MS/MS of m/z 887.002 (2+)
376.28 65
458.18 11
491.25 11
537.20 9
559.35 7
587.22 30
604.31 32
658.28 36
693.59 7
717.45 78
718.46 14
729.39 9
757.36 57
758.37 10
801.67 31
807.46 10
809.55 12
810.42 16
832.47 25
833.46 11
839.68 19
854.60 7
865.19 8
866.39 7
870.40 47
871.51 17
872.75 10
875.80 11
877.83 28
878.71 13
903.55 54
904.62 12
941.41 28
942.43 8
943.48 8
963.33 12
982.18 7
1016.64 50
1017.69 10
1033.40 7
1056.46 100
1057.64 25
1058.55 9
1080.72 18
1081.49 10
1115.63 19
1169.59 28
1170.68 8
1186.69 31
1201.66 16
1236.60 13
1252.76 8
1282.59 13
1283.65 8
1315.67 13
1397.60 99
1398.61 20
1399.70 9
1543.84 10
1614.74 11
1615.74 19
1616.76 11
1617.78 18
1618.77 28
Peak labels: y1 +K[+229.1629] (376.28), y2 +D (491.25), y3 +L (604.31), y4 +I (717.45), y5 +D (832.47), y6 +A (903.55), y7 +I (1016.64), y8 +V (1115.63), y9 +A (1186.69), y10 +E (1315.67), b1 +[+229.1629]-C[+125.0477] (458.18), b2 +E (587.22), b3 +A (658.28), b4 +V (757.36), b5 +I (870.40), b6 +A (941.41), b7 +D (1056.46), b8 +I (1169.59), b9 +L (1282.59), b10 +D (1397.60), a2 (559.35), a4 (729.39), precursor-H2O²⁺ (877.83), y4 iso1 (718.46), b4 iso1 (758.37), y5 iso1 (833.46), b5 iso1 (871.51), y6 iso1 (904.62), b6 iso1 (942.43), y7 iso1 (1017.69), b7 iso1 (1057.64), b8 iso1 (1170.68), b9 iso1 (1283.65), b10 iso1 (1398.61)
Proposed peptides: {"[+229.1629]-C[+125.0477]EAVIADILDK[+229.1629]": "99%"}
PTMs: a TMT 6/10/11-plex tag on the N-terminus, N-ethylmaleimide on C1 and a TMT 6/10/11-plex tag on K11 | Molecular formula: C73[13C]8H135N15[15N]2O24S | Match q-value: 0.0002 | Protein: Peroxisomal multifunctional enzyme type 2 (Hsd17b4, P51660) | Protein positions: 424-434 | Organism: Mus musculus | Observed mass: 1771.989 Da

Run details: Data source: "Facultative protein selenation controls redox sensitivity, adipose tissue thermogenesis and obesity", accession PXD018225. The sample derives from Mus musculus. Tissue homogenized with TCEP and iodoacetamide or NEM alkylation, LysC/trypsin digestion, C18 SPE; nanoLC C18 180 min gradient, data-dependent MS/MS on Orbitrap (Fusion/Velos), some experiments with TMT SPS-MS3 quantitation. Digestion of the proteins employed trypsin. The mass spectrometer used was LTQ Orbitrap Velos, with CID as the fragmentation method. Expect fragment mass errors of up to 0.5 m/z.